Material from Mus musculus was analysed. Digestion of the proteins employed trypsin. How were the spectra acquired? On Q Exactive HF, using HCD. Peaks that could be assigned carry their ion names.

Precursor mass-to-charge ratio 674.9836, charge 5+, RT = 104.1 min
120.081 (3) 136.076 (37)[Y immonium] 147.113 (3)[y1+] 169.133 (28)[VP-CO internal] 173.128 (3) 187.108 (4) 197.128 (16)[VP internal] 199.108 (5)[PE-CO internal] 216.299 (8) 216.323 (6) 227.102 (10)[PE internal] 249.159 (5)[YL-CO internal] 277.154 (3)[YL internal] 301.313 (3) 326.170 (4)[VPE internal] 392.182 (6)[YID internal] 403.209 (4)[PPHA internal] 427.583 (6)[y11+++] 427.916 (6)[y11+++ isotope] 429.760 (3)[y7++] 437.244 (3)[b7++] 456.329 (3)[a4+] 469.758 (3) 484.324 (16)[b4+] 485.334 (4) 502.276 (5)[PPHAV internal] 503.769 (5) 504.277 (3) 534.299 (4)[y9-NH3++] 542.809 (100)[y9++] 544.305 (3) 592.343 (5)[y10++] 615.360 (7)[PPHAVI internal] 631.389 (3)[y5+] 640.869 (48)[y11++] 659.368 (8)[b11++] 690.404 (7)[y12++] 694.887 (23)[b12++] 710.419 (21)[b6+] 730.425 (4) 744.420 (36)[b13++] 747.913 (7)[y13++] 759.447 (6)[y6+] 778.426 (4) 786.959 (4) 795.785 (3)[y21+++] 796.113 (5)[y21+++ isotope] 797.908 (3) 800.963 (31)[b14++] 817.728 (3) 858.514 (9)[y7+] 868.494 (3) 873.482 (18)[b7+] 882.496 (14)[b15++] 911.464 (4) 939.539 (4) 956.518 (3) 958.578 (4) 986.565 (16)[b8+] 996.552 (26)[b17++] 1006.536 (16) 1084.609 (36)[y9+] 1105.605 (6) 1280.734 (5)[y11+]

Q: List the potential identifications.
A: RLTLPEYLPPHAVIYIDVPVPEVQSRIQK
Reliability: secure, 99%

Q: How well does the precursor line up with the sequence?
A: theoretical_mz=674.9835; error=+0.1 ppm.

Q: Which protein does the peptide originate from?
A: NADH dehydrogenase [ubiquinone] 1 alpha subcomplex subunit 10, mitochondrial (Ndufa10, Q99LC3), residues 192 to 220.

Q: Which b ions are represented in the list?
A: b4, b6, b7, b8, b11, b12, b13, b14, b15 and b17.